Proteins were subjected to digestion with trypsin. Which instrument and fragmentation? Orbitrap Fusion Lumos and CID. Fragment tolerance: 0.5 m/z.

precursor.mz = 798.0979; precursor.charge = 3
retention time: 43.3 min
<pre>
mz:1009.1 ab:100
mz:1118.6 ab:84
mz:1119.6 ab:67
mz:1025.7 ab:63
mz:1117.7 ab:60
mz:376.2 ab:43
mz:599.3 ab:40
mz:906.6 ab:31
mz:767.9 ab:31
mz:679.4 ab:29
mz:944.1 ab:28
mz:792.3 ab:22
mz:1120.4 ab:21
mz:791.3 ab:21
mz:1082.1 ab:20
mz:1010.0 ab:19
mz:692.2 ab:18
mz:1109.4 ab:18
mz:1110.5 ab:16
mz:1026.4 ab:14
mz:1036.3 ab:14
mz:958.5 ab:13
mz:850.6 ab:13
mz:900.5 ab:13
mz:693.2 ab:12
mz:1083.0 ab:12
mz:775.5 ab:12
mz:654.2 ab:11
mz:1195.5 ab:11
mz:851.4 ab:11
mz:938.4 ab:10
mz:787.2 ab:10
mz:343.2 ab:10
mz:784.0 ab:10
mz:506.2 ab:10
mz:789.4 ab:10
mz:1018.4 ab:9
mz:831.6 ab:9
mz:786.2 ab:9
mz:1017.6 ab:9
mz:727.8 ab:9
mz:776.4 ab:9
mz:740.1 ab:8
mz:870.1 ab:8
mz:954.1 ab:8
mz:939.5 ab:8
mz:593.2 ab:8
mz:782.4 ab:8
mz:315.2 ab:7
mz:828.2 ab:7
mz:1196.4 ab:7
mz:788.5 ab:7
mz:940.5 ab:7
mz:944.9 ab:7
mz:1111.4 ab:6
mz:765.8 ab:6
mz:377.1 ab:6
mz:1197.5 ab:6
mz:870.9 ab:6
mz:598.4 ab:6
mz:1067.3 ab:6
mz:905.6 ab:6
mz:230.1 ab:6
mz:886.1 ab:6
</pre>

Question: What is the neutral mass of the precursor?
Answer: 2391.272 Da. Working: subtract the proton mass 1.00728 from the m/z, then multiply by 3.

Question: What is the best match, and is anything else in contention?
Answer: [TMT6plex]-LYSVVFQEIC[Carbamidomethyl]NRYDK[TMT6plex]
Est. probability: 99%

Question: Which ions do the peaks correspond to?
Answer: 315.2: a1 | 343.2: b1 | 376.2: y1 | 377.1: y1+i | 506.2: b2 | 593.2: b3 | 598.4: b8(2+) | 599.3: y7(2+) | 654.2: y3 | 692.2: b4 | 727.8: y9(2+) | 791.3: b5 | 870.1: b12(2+) | 900.5: y12(2+) | 938.4: b6 | 939.5: b6+i | 944.1: y13(2+) | 1009.1: b14(2+) | 1025.7: y14(2+) | 1067.3: y6-NH3 | 1195.5: b8 | 1196.4: b8+i

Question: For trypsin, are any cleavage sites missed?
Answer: The missed-cleavage count is 1, with no cut after R12.

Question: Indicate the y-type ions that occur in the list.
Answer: y1, y3, y7, y9, y12, y13 and y14.

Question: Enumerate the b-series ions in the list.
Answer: b1, b2, b3, b4, b5, b6, b8, b12 and b14.